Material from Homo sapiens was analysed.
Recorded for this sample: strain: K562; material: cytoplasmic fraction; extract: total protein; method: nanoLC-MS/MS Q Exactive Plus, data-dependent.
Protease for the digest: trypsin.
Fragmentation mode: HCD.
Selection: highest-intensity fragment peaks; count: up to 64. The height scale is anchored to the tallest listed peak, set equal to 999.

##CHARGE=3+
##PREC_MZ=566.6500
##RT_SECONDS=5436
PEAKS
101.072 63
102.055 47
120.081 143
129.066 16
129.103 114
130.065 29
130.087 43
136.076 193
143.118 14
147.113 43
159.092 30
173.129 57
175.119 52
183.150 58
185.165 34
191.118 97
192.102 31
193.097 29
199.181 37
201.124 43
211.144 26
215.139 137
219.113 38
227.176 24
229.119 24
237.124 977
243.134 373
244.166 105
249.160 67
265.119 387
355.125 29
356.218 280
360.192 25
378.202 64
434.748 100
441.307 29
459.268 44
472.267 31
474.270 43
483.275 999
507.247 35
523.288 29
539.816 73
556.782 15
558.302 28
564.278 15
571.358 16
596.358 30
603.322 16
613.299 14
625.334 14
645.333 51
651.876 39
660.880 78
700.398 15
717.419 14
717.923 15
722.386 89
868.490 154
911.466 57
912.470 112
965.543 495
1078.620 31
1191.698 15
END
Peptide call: TYIELLPPAEKAQPK [high]
Modifications: none
Molecular formula: C79H128N18O23
Calculated mass: 1696.9400 Da
Bond coverage: 10 of 14
Protein's organism: Homo sapiens
Order not fixed by the main ion series: T1-Y2, P8-A9, K11-Q13
Marked peaks: 147.113 y1, 244.166 y2, 571.358 y5, 700.398 y6, 868.490 y8, 434.748 y8²⁺, 965.543 y9, 483.275 y9²⁺, 1078.620 y10, 539.816 y10²⁺, 1191.698 y11, 596.358 y11²⁺, 660.880 y12²⁺, 717.419 y13²⁺, 265.119 b2, 378.202 b3, 507.247 b4, 129.103 y1-H2O, 130.087 y1-NH3, 474.270 y9-H2O²⁺, 651.876 y12-H2O²⁺, 360.192 b3-H2O, 237.124 a2, 183.150 LP-CO internal, 199.181 LL-CO internal, 211.144 LP internal, 215.139 IE-CO internal, 227.176 LL internal, 243.134 IE internal, 356.218 IEL internal, 523.288 PPAEK internal, 625.334 PAEKAQ internal, 101.072 immonium Q, 102.055 immonium E, 136.076 immonium Y, 717.923 y13²⁺+i